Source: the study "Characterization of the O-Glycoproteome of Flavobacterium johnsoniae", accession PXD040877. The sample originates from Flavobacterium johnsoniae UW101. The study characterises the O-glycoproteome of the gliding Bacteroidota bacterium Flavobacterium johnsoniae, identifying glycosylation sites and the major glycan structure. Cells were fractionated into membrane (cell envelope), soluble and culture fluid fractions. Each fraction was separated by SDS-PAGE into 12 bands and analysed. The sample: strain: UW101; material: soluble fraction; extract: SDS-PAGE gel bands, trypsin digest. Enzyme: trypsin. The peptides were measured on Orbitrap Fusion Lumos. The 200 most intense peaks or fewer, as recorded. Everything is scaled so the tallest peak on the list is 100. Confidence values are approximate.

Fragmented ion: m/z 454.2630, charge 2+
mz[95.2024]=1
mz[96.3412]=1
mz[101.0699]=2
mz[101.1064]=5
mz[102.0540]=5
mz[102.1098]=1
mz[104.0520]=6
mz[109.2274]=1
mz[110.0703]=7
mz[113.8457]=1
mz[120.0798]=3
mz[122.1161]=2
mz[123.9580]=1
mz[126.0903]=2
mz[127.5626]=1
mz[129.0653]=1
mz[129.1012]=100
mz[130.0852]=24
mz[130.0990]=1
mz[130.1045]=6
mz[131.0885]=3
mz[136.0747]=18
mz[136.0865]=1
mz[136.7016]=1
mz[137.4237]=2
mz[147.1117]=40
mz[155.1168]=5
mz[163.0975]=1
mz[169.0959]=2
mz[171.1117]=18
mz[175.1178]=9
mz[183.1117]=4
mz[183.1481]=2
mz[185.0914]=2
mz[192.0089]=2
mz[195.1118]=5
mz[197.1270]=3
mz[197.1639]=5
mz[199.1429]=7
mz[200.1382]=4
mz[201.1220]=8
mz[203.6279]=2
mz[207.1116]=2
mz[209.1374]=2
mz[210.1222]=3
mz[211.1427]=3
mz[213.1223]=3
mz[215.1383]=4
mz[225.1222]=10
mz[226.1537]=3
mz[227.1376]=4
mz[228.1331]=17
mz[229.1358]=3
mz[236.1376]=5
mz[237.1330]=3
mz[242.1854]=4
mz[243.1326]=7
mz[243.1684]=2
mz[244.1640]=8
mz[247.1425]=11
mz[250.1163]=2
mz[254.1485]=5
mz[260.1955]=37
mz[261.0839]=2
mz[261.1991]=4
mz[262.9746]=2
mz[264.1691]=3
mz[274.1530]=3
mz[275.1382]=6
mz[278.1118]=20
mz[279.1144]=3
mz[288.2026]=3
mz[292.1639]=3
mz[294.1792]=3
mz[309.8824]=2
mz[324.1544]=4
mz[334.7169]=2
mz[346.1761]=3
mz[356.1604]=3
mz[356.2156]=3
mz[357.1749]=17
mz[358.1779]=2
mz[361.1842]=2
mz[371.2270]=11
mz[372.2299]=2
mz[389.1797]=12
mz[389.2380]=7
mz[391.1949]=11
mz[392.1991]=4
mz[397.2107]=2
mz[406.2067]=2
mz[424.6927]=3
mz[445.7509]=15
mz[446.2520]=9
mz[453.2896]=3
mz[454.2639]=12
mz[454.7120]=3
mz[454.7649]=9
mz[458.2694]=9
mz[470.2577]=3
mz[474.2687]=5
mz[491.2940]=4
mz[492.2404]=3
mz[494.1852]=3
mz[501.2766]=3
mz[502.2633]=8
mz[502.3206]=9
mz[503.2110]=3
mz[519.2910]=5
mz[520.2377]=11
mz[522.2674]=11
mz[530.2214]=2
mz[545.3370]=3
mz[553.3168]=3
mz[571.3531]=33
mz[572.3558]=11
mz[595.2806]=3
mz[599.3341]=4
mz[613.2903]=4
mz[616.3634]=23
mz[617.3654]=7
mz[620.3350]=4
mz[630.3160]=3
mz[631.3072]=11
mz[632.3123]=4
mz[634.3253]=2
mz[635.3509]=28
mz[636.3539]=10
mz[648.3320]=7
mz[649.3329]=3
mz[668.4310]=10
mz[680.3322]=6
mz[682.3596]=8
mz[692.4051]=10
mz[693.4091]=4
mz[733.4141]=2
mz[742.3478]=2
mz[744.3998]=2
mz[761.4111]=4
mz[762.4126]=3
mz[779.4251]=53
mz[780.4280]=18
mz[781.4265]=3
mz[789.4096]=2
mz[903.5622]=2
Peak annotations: 147.11: y1 +K; 260.20: y2 +L; 389.24: y3 +E; 502.32: y4 +L; 616.36: y5 +N; 779.43: y6 +Y; 292.16: b2 +KY; 406.21: b3 +N; 519.29: b4 +L; 648.33: b5 +E; 761.41: b6 +L; 129.10: y1-H2O; 130.09: y1-NH3; 242.19: y2-H2O; 243.17: y2-NH3; 371.23: y3-H2O; 599.33: y5-NH3; 274.15: b2-H2O; 275.14: b2-NH3; 389.18: b3-NH3; 501.28: b4-H2O; 502.26: b4-NH3; 630.32: b5-H2O; 631.31: b5-NH3; 101.11: a1; 264.17: a2; 491.29: a4; 620.34: a5; 445.75: p-NH3(2+); 454.26: p(2+); 356.22: int LEL; 357.17: int NLE; 391.19: int YNL; 470.26: int NLEL; 520.24: int YNLE; 102.05: imm E; 136.07: imm Y; 102.11: a1 iso1; 130.10: y1-H2O iso1; 131.09: y1-NH3 iso1; 261.20: y2 iso1; 358.18: int NLE iso1; 372.23: y3-H2O iso1; 392.20: int YNL iso1; 446.25: p-NH3(2+) iso1; 454.76: p(2+) iso1; 617.37: y5 iso1; 632.31: b5-NH3 iso1; 649.33: b5 iso1; 762.41: b6 iso1; 780.43: y6 iso1; 781.43: y6 iso2
ID: KYNLELK (very strong, 99%)
Modifications: none
Theoretical neutral mass: 906.5175 Da
Bond coverage: 6 of 6
From protein: mannan endo-1,4-beta-mannosidase (Fjoh_4958, A5FA10)
Taxon: Flavobacterium johnsoniae
Order not fixed by the main ion series: none